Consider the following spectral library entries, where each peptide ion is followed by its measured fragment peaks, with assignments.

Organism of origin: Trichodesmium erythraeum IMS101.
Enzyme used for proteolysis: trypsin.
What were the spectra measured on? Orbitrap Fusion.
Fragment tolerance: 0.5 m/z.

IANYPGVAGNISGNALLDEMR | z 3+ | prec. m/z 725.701
[155.0, 23]
[157.1, 25] <a_2+ or y_1-H2O+>
[175.1, 30] <y_1+>
[185.1, 20] <b_2+>
[187.0, 15]
[201.0, 40]
[226.1, 20]
[228.0, 18]
[243.0, 20]
[244.1, 16]
[250.0, 15]
[254.1, 23]
[299.1, 50] <b_3+>
[300.1, 19]
[306.1, 33] <y_2+>
[325.1, 30]
[327.1, 17]
[417.1, 15] <y_3-H2O+>
[434.2, 28] <a_4+>
[435.1, 71] <y_3+>
[436.1, 15] <y_3+ iso1>
[437.0, 22]
[443.1, 17]
[451.1, 15]
[462.1, 17] <b_4+>
[470.1, 20]
[471.1, 17]
[479.1, 26] <b_10++>
[480.2, 20]
[496.2, 23]
[514.2, 20]
[546.6, 15]
[550.2, 50] <y_4+>
[551.1, 23] <y_4+ iso1>
[581.2, 17]
[582.1, 15]
[585.2, 17]
[609.3, 41]
[651.2, 18]
[663.2, 85] <y_5+>
[664.2, 34] <y_5+ iso1>
[686.8, 20]
[710.8, 15]
[715.2, 32] <b_7+>
[722.1, 15]
[770.2, 24]
[776.4, 81] <y_6+>
[777.3, 38] <y_6+ iso1>
[786.2, 18] <b_8+>
[793.3, 15]
[845.3, 16]
[846.0, 16]
[847.3, 33] <y_7+>
[848.4, 34]
[938.4, 17]
[939.3, 18]
[961.3, 17] <y_8+>
[1002.4, 19]
[1018.3, 61] <y_9+>
[1019.4, 53]
[1089.4, 15]
[1105.4, 100] <y_10+>
[1106.4, 63] <y_10+ iso1>
[1107.4, 28]
Estimated probability: 99%